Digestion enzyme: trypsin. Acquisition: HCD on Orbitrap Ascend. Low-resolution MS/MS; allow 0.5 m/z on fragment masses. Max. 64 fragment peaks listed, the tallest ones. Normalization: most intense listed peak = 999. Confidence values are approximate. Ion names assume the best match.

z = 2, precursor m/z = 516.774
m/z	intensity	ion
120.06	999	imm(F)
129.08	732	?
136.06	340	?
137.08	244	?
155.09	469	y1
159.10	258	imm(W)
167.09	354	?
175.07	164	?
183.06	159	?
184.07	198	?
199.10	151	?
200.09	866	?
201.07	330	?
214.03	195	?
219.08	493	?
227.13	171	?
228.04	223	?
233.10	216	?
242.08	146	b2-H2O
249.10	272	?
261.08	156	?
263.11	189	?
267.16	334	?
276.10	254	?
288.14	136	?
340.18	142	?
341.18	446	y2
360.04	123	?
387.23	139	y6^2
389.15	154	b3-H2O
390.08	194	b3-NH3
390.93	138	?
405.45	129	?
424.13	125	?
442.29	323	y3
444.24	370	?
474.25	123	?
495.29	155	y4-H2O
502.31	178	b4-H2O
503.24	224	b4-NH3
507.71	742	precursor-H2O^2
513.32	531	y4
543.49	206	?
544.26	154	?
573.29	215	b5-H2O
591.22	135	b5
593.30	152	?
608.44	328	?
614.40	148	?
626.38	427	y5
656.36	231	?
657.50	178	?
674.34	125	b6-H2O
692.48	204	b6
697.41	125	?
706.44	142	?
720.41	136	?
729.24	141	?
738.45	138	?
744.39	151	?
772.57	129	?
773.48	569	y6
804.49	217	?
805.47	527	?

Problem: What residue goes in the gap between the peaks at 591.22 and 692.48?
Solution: The residue mass of threonine (T) is 101.05, which matches the gap of 101.26.

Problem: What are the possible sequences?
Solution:
* QMFLATWK[Label:13C(6)15N(2)] (prob. 99%)

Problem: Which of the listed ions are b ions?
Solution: b5 and b6.

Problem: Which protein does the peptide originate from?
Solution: AP-1 complex subunit beta-1 (AP1B1, Q10567), residues 844 to 851.

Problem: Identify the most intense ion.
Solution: m/z 120.06 is identified as imm(F), representing the immonium ion of phenylalanine.

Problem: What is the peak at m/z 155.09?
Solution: At m/z 155.09: y1, corresponding to the last residue (K), charge 1+.